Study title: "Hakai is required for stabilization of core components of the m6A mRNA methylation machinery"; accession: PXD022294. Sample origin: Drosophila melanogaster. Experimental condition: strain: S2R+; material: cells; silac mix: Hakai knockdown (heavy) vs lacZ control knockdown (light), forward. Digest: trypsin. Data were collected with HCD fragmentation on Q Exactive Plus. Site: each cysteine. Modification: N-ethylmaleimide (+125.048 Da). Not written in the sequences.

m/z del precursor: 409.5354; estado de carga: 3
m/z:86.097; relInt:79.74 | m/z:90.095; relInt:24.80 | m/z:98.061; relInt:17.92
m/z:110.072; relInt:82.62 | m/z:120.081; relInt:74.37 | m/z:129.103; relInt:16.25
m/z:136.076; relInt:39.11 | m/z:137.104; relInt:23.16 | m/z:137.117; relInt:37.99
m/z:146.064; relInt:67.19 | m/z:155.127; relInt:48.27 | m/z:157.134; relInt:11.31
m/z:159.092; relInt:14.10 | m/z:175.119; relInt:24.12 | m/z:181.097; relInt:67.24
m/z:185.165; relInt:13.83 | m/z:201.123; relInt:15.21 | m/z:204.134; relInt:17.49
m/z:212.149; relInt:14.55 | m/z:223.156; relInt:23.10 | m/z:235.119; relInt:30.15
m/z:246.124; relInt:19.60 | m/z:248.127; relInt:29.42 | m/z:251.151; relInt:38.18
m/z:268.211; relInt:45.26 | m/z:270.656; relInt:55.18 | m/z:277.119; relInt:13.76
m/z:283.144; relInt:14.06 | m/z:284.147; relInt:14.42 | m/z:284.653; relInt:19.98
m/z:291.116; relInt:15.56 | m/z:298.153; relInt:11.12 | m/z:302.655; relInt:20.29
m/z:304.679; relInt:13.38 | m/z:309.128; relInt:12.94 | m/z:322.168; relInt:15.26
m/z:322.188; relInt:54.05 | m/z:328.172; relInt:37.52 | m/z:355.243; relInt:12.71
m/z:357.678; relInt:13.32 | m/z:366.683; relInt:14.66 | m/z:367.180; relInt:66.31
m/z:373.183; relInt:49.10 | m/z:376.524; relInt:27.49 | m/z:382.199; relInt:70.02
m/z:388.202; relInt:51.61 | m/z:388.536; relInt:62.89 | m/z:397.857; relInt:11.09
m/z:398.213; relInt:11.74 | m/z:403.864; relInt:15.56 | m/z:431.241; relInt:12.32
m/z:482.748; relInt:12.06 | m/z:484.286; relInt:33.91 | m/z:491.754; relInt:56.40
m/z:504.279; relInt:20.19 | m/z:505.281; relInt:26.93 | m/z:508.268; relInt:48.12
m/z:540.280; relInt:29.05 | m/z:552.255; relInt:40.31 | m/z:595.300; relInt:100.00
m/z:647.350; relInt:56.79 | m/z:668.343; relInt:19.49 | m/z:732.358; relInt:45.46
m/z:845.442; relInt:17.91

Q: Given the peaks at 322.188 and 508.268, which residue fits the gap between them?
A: Observed 186.080, residue mass 186.079, matched to tryptophan (W).

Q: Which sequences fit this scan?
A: M(+15.99)PHLHSWFR 99%

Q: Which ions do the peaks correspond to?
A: y1+ (175.119), y2+ (322.188), y3+ (508.268), y4+ (595.300), y4++ (298.153), y5+ (732.358), y5++ (366.683), y6+ (845.442), y7++ (491.754), y7+++ (328.172), y8++ (540.280), y3-NH3++ (246.124), y5-H2O++ (357.678), y7-H2O++ (482.748), b2-CH4SO+ (181.097), b4-CH4SO+ (431.241), parent-CH4SO+++ (388.202), parent-NH3+++ (403.864), imm. L/I (86.097), imm. H (110.072), imm. F (120.081), imm. W (159.092), parent-CH4SO+++ isotope (388.536)